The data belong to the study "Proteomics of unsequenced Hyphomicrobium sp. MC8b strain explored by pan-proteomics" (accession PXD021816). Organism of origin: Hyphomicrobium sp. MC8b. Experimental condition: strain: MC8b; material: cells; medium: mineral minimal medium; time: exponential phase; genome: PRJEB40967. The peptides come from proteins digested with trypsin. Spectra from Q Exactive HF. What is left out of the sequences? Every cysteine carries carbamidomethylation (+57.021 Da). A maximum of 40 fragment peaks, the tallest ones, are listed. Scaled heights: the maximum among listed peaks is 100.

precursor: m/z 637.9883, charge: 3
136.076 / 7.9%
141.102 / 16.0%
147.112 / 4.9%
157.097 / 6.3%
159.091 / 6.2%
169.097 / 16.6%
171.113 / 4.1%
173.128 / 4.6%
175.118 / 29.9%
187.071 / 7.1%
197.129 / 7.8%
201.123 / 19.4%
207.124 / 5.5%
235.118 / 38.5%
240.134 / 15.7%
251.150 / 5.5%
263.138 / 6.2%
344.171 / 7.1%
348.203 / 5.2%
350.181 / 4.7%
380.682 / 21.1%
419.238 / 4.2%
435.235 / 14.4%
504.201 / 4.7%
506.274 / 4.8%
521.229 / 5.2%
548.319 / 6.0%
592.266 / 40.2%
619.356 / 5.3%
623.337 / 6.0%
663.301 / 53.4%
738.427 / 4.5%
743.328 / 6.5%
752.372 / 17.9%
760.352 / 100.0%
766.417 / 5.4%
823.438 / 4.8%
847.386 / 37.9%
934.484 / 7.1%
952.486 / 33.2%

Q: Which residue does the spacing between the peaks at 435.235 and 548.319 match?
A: The gap amounts to 113.084; the matching residue is leucine or isoleucine (L/I) at residue mass 113.084.

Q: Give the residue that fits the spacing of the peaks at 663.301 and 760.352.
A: The gap comes to 97.051. The residue that fits is proline (P), residue mass 97.053.

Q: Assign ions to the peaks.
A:
y1: 175.118
y3: 521.229
y4: 592.266
y5: 663.301
y6: 760.352
y6++: 380.682
y7: 847.386
b2: 201.123
b4: 435.235
b5: 548.319
b6: 619.356
b7: 766.417
b8: 823.438
b9: 952.486
y2-NH3: 344.171
y3-NH3: 504.201
y6-NH3: 743.328
b9-H2O: 934.484
a2: 173.128
a7: 738.427
internal PA-CO: 141.102
internal PA: 169.097
internal GE: 187.071
internal PH-CO: 207.124
internal PH: 235.118
internal PAA: 240.134
internal HL: 251.150
internal PHL: 348.203
internal PHLA: 419.238
immonium W: 159.091

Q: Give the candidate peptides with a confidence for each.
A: LSPHLAFGEISPAACWR, probability 0.99

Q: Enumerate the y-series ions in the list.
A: y1, y3, y4, y5, y6 and y7.

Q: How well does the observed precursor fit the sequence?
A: Calculated m/z 637.9893 implies an error of -1.6 ppm.

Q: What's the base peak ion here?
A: The peak at m/z 760.352 belongs to y6, i.e. the last 6 residues (PAACWR), charge 1+.